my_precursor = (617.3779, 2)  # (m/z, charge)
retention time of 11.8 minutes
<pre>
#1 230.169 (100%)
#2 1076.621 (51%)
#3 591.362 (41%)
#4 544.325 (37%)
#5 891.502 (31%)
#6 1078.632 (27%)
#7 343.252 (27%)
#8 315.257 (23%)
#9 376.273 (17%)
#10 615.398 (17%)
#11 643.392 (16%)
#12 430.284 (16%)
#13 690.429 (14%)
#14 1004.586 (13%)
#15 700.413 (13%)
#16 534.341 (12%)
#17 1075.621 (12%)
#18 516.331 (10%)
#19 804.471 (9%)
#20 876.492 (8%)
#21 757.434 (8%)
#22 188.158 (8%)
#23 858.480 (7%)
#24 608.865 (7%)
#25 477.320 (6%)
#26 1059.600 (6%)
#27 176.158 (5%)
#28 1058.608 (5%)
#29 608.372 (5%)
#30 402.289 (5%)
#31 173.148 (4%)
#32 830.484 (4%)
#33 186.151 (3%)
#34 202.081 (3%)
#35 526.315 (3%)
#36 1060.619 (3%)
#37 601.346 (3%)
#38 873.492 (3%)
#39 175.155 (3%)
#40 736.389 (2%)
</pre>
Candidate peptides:
- (+229.16)-LSNVGGTK(+229.16) (99%)
PTMs: a TMT 6/10/11-plex tag on the N-terminus and a TMT 6/10/11-plex tag on K8
Elemental formula: C48[13C]8H98N12[15N]2O16
Matched intensity: 74%
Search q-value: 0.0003
Stretches of unproven order: none
Identified fragments: 230.169 -> tag ion, 591.362 -> y4, 544.325 -> b3, 891.502 -> y7, 343.252 -> b1, 315.257 -> a1, 376.273 -> y1, 615.398 -> a4, 643.392 -> b4, 430.284 -> b2, 690.429 -> y5, 700.413 -> b5, 534.341 -> y3, 516.331 -> a3, 804.471 -> y6, 757.434 -> b6, 858.480 -> b7, 608.865 -> precursor-NH3^2+, 477.320 -> y2, 608.372 -> precursor-H2O^2+, 402.289 -> a2, 830.484 -> a7, 202.081 -> internal SN, 526.315 -> b3-H2O, 873.492 -> y7-H2O

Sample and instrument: The digestion used trypsin. Fragmentation by HCD.